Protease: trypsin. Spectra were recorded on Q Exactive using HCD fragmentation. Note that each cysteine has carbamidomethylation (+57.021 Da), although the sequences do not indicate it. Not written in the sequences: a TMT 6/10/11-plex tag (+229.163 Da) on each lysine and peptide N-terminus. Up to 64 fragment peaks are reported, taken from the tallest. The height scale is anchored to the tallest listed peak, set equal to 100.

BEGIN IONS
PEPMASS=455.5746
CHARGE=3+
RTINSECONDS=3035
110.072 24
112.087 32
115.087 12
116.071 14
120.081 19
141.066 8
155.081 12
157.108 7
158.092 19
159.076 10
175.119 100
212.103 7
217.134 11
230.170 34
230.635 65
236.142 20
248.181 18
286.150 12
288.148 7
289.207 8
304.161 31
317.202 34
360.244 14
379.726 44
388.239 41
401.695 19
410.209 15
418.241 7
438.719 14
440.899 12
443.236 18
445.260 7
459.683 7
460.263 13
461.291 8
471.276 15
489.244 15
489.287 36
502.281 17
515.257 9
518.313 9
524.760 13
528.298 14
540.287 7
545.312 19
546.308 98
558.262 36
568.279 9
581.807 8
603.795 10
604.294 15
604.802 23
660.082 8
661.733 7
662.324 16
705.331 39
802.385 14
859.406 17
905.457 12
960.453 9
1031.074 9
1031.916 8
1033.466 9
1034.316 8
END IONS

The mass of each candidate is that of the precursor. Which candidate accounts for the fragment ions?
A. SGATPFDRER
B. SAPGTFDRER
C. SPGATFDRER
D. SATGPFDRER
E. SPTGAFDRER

SATGPFDRER, option D.

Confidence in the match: almost certain, 99%
Annotation: {"112.087": "immonium R-NH3", "120.081": "immonium F", "141.066": "internal TG-H2O", "155.081": "internal GP", "157.108": "y1-H2O", "158.092": "y1-NH3", "159.076": "internal TG", "175.119": "y1", "230.170": "cleaved tag", "230.635": "y3++", "286.150": "y2-H2O", "288.148": "y4++", "289.207": "a1", "304.161": "y2", "317.202": "b1", "360.244": "a2", "388.239": "b2", "401.695": "y6-NH3++", "410.209": "y6++", "438.719": "y7++", "443.236": "y3-NH3", "460.263": "y3", "461.291": "a3", "471.276": "b3-H2O", "489.244": "y8++", "489.287": "b3", "518.313": "a4", "524.760": "y9++", "528.298": "b4-H2O", "546.308": "b4", "558.262": "y4-NH3", "705.331": "y5-NH3", "802.385": "y6-NH3", "859.406": "y7-NH3", "905.457": "b7", "960.453": "y8-NH3"}